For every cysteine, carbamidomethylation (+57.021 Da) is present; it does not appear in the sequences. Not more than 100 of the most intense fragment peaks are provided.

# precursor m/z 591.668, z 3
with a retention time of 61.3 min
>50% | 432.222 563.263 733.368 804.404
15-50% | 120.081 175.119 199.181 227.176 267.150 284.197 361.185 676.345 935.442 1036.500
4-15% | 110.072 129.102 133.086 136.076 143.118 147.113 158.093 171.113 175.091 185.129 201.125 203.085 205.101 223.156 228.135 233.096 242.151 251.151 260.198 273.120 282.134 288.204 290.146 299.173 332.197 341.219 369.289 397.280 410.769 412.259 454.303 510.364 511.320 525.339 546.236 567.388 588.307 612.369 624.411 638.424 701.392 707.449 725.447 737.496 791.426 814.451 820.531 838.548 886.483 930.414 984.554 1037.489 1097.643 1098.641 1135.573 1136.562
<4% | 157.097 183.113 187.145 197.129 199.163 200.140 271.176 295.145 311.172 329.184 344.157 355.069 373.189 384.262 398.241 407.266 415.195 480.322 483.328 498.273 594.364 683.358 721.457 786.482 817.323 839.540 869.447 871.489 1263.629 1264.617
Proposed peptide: LIGIIGAVTMAGIMAADR
Reliability: 0.99
Molecular formula: C77H137N21O22S2
Monoisotopic mass: 1771.9688 Da
Share of listed intensity explained: 73%
Cleavages seen: 16 of 17
Protein: Fanconi anemia group D2 protein (FANCD2, Q9BXW9)
Taxon: Homo sapiens
Precursor neutral mass: 1771.982 Da
Interpreted peaks: 143.118 internal IG-CO, 158.093 y1-NH3, 171.113 internal IG, 175.091 internal MA-CO, 175.119 y1, 183.113 internal VT-H2O, 199.181 a2, 201.125 internal VT, 203.085 internal MA, 205.101 internal TM-CO, 227.176 b2, 228.135 internal GAV, 233.096 internal TM, 242.151 internal IGA, 273.120 y2-NH3, 282.134 y5^2, 284.197 b3, 290.146 y2, 329.184 internal GAVT, 341.219 internal GIIG, 344.157 y3-NH3, 361.185 y3, 369.289 a4, 373.189 internal MAGI, 397.280 b4, 415.195 y4-NH3, 432.222 y4, 510.364 b5, 546.236 y5-NH3, 563.263 y5, 567.388 b6, 638.424 b7, 676.345 y6, 733.368 y7, 737.496 b8, 804.404 y8, 820.531 b9-H2O, 838.548 b9, 935.442 y9, 1036.500 y10, 1097.643 b12, 1098.641 b12 M+1, 1135.573 y11, 1263.629 y13

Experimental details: Species sampled: Homo sapiens. Digestion protease: trypsin. Fragmentation was done with HCD.